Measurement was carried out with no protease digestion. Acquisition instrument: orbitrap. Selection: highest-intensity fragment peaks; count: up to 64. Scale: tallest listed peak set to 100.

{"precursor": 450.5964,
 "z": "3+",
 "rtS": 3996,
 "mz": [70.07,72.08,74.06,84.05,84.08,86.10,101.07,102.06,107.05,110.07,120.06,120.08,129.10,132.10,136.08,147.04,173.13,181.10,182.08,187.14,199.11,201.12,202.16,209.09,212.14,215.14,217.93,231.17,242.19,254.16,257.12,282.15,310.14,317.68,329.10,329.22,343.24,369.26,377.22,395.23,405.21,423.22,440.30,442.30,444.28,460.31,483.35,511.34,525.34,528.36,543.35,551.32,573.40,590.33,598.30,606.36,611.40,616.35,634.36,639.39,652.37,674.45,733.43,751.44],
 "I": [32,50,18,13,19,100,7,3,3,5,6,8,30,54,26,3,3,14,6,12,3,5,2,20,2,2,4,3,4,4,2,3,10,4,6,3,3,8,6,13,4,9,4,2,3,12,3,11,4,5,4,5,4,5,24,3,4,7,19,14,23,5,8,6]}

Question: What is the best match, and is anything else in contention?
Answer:
* RILGAQLPRYY - 0.95

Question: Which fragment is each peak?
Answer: 70.07 = Imm-P | 84.05 = Imm-Q-17 | 86.10 = Imm-L/I | 101.07 = Imm-Q | 136.08 = Imm-Y | 182.08 = y1 | 212.14 = b4-17^2+ | 257.12 = int. GAQ | 440.30 = b4 | 511.34 = b5 | 598.30 = y4 | 611.40 = a6 | 639.39 = b6